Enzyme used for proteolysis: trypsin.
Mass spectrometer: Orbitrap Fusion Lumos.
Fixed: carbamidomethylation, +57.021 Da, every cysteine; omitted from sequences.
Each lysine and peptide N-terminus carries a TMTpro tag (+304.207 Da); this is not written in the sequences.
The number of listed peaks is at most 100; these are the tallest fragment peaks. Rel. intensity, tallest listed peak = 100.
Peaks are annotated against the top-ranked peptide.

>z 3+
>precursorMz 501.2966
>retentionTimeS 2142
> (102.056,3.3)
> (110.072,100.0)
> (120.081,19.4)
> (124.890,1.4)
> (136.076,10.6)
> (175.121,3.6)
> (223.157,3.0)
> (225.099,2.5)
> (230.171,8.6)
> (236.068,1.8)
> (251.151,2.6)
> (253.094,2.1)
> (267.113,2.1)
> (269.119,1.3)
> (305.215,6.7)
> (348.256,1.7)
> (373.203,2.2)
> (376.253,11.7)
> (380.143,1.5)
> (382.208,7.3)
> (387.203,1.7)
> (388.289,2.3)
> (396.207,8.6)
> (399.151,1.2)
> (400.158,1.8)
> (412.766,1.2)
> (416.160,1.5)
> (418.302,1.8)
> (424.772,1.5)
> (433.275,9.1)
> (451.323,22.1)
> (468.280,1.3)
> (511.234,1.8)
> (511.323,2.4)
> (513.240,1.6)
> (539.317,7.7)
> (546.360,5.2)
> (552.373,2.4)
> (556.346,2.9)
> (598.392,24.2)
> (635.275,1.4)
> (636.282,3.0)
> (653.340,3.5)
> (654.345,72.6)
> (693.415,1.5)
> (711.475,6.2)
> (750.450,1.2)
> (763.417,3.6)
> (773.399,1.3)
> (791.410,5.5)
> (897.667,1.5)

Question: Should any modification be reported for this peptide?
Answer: None.

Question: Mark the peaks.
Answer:
- y1 +K, 451.323
- y2 +F, 598.392
- y3 +L, 711.475
- y4 2+ +H, 424.772
- b1 +A, 376.253
- b2 +Y, 539.317
- b3 +D, 654.345
- b4 +H, 791.410
- b4 2+, 396.207
- b4-H2O, 773.399
- b4-H2O 2+, 387.203
- a1, 348.256
- a2, 511.323
- internal HL-CO, 223.157
- internal DH-CO, 225.099
- internal HL, 251.151
- internal DH, 253.094
- internal YDH, 416.160
- imm H, 110.072
- imm F, 120.081
- imm Y, 136.076
- whole tag, 305.215

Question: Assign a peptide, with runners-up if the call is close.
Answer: AYDHLFK
Estimated confidence: secure
Other possibilities: n/a

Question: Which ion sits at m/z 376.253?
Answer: The ion b1 gives the peak at m/z 376.253; it corresponds to the first residue (A), charge 1+.

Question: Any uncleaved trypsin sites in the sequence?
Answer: None were missed.